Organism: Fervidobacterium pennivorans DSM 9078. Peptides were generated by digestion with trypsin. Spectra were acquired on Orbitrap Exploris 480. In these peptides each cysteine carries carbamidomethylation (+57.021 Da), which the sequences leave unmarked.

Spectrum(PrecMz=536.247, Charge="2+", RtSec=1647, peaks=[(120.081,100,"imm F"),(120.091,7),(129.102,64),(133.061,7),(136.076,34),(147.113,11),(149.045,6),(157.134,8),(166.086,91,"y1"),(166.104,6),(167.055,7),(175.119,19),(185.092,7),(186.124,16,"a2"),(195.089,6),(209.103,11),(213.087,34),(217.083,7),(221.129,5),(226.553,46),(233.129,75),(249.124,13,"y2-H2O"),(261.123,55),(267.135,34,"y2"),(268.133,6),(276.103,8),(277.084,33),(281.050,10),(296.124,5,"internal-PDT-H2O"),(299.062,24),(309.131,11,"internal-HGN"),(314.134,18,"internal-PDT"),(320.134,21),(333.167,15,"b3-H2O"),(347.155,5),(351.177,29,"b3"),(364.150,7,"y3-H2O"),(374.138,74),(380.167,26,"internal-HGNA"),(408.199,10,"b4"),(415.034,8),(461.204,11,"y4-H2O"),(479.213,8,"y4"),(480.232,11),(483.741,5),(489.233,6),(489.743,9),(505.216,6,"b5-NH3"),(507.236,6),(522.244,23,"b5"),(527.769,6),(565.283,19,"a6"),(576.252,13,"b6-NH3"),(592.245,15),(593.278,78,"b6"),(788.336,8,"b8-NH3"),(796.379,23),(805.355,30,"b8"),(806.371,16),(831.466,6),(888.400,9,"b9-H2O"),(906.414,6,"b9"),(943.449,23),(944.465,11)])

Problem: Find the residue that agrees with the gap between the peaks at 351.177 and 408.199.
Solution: It works out to 57.022, which fits glycine (G) (residue mass 57.021).

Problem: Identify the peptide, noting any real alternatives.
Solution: NVHGNAPDTF
Estimated confidence: secure, 99%
Not ruled out: none close

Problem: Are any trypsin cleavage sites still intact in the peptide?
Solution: None were missed.

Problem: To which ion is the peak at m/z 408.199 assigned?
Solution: mz=408.199; ion=b4; description=the first 4 residues (NVHG), charge 1+

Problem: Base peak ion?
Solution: m/z 120.081 is identified as imm F, representing the immonium ion of phenylalanine.

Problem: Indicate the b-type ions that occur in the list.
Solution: b3, b4, b5, b6, b8 and b9.